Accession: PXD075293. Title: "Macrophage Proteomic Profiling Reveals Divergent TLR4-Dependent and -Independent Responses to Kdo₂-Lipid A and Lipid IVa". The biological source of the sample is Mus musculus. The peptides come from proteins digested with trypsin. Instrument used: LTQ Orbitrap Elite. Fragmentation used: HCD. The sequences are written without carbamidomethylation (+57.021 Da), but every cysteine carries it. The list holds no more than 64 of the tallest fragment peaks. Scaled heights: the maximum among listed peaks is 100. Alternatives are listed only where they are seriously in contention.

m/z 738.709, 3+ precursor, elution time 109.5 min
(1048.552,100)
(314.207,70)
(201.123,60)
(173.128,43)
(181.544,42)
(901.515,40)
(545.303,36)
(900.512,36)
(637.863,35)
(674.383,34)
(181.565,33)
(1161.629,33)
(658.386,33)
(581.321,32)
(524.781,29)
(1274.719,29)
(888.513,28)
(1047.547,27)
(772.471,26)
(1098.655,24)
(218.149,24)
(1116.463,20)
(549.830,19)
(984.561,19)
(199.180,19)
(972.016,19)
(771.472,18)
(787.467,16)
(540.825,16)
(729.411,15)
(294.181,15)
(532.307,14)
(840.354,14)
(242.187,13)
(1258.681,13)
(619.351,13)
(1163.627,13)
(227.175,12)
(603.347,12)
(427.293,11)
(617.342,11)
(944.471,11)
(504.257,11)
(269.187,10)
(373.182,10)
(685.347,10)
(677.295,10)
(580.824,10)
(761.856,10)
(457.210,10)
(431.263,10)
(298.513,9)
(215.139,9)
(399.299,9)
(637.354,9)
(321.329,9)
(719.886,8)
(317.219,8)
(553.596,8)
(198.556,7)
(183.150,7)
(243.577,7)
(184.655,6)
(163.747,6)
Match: VSQM(diox)AQYFEPLTLAAVGAASK
Assignment confidence: 35%
Observed mass: 2213.105 Da
What each peak is:
y6 532.307
y7 603.347
y8 674.383
y9 787.467
y10 888.513
y12 1098.655
y12²⁺ 549.830
b6 677.295
b7 840.354
b9 1116.463
y11-NH3 984.561
y12-H2O²⁺ 540.825